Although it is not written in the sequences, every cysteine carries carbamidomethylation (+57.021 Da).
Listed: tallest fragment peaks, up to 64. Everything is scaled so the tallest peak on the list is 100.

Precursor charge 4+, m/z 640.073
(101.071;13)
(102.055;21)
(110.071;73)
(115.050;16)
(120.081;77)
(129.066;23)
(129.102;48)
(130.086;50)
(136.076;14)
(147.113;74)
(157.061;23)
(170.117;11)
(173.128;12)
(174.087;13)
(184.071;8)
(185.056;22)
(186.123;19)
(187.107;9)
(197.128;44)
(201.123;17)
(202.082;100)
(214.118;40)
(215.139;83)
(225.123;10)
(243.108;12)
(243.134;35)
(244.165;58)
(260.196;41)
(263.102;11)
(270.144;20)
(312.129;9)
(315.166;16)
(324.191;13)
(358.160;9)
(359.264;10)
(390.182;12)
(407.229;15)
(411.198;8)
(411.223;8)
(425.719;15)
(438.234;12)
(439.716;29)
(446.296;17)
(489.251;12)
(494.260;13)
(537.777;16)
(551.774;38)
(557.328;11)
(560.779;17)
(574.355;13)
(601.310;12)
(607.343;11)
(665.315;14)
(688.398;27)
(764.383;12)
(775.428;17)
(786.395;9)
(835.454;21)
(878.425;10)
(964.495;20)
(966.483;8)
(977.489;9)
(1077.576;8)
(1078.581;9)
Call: EIVNVGHSFHVVFDDSSNQSVLK, good
Backbone bonds with an ion: 10 of 22 | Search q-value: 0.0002 | Protein's organism: Rattus norvegicus | Precursor neutral mass: 2556.263 Da
Marked peaks:
(101.071;13) <imm. Q>
(102.055;21) <a1>
(110.071;73) <imm. H>
(115.050;16) <?>
(120.081;77) <imm. F>
(129.066;23) <?>
(129.102;48) <y1-H2O>
(130.086;50) <y1-NH3>
(136.076;14) <?>
(147.113;74) <y1>
(157.061;23) <?>
(170.117;11) <?>
(173.128;12) <?>
(174.087;13) <internal SN-CO>
(184.071;8) <internal SN-H2O>
(185.056;22) <?>
(186.123;19) <internal VN-CO>
(187.107;9) <internal SV>
(197.128;44) <?>
(201.123;17) <?>
(202.082;100) <internal SN>
(214.118;40) <internal VN>
(215.139;83) <a2>
(225.123;10) <b2-H2O>
(243.108;12) <internal NQ>
(243.134;35) <b2>
(244.165;58) <?>
(260.196;41) <y2>
(263.102;11) <internal FD>
(270.144;20) <?>
(312.129;9) <?>
(315.166;16) <internal QSV>
(324.191;13) <b3-H2O>
(358.160;9) <?>
(359.264;10) <y3>
(390.182;12) <?>
(407.229;15) <?>
(411.198;8) <?>
(411.223;8) <?>
(425.719;15) <?>
(438.234;12) <b4-H2O>
(439.716;29) <?>
(446.296;17) <y4>
(489.251;12) <y9 2+>
(494.260;13) <?>
(537.777;16) <?>
(551.774;38) <b10-H2O 2+>
(557.328;11) <y5-NH3>
(560.779;17) <b10 2+>
(574.355;13) <y5>
(601.310;12) <b11-H2O 2+>
(607.343;11) <?>
(665.315;14) <?>
(688.398;27) <y6>
(764.383;12) <?>
(775.428;17) <y7>
(786.395;9) <?>
(835.454;21) <?>
(878.425;10) <?>
(964.495;20) <?>
(966.483;8) <?>
(977.489;9) <y9>
(1077.576;8) <?>
(1078.581;9) <?>

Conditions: The sample was obtained from Rattus norvegicus. Sample details: method: nanoLC-MS/MS, data-dependent acquisition, label-free. Digestion protease: trypsin.